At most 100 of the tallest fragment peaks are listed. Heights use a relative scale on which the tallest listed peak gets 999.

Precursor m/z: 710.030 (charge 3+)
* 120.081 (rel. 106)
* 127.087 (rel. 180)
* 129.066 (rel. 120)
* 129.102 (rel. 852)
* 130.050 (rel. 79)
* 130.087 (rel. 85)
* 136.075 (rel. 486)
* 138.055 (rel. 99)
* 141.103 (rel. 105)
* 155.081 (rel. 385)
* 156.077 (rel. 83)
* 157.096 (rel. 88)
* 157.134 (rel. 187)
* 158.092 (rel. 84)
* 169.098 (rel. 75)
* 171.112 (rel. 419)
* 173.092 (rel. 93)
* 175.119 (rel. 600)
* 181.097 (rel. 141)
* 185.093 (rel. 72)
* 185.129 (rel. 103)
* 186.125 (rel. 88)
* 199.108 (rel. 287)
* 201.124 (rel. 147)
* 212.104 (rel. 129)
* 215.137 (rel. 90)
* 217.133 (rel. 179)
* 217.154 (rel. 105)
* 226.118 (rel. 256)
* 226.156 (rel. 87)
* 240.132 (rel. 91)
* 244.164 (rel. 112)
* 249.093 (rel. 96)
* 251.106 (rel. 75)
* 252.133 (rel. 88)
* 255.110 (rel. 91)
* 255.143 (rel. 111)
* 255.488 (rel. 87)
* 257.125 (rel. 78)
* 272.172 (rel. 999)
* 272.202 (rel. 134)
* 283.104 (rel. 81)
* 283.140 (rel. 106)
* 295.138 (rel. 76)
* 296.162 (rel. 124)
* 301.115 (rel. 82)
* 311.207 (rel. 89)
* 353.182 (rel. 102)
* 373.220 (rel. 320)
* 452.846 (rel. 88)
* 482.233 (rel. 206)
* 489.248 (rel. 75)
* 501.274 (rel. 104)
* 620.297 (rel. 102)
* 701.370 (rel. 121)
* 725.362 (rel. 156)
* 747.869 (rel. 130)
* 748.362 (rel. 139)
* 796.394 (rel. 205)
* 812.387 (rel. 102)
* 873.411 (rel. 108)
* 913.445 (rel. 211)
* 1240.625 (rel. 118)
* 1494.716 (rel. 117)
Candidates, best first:
#1 ALPTPGPPTGPASATSSHQPTR: probable
PTMs: none; Formula: C91H146N28O31; Calculated monoisotopic mass: 2127.0709 Da; Matched intensity: 27%; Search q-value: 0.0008; Protein match: Uncharacterized protein (AFUA_6G02870, Q4WCY7); Neutral mass: 2127.068 Da
Fragment assignments: 175.119 is y1, 373.220 is y3, 226.118 is int(GPA), 913.445 is y8, 796.394 is y16(2+), 157.134 is a2, 725.362 is y6, 747.869 is y15(2+), 1494.716 is y15, 501.274 is y4, 185.129 is b2, 620.297 is y12(2+), 812.387 is y7, 353.182 is int(PTPG), 252.133 is int(PGP), 158.092 is y1-NH3

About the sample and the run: The sample: material: conidial surface peptides (trypsin shaving); medium: potato dextrose agar. Enzyme used for proteolysis: trypsin. Spectrometer: Q Exactive HF.